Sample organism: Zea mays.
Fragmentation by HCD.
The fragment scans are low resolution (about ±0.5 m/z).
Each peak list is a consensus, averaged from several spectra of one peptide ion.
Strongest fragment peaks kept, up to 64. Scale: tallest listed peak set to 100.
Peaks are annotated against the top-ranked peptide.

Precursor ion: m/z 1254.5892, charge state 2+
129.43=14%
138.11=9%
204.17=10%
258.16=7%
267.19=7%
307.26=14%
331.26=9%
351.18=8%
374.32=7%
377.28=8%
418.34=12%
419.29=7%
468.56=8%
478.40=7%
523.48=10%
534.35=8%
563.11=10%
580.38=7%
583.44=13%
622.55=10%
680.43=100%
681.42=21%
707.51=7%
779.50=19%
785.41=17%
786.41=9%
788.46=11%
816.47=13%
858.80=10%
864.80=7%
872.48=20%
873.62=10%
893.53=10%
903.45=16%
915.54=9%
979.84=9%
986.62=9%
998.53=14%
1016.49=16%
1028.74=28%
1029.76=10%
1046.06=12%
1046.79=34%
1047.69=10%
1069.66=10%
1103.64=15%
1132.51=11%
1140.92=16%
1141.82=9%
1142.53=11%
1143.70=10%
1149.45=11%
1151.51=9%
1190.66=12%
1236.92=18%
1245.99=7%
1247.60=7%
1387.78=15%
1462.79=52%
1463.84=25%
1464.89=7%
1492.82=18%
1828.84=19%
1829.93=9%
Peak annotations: 307.26: y2; 583.44: y4; 680.43: y5; 779.50: y6; 893.53: y7; 1103.64: y9; 1190.66: y10; 1492.82: y14; 816.47: b7; 903.45: b8; 1016.49: b9; 1247.60: b12; 1828.84: b18; 418.34: y3-H2O; 622.55: y11-H2O++; 998.53: b9-H2O; 1142.53: b11-H2O; 1387.78: b14-H2O; 788.46: a7; 681.42: y5 isotope
Proposed peptide: FSDSIEHSIGSSASPINVPFEC[+57.0215]K
Chance of being right: 99%
Chemical formula: C109H166N28O38S | Bond coverage: 11 of 22 | Residues whose order the peaks leave open: F1-H7, G10-S12, P15-I16, F20-E21, C22-K23